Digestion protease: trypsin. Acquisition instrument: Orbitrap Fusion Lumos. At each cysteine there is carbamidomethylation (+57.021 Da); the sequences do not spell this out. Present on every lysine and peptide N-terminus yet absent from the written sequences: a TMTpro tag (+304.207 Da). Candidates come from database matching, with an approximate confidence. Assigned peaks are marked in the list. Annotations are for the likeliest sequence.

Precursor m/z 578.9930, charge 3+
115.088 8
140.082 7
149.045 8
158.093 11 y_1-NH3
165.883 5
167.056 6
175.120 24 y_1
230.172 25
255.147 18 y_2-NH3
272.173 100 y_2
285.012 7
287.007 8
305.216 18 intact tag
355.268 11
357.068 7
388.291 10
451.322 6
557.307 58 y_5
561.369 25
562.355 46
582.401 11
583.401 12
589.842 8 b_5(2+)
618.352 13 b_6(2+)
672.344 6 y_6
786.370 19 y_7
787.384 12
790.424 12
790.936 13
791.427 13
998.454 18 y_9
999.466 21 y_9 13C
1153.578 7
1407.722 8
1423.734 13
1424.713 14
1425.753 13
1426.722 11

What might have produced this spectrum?
KPDNDGVEPR
How sure: confident

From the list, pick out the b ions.
b5 and b6.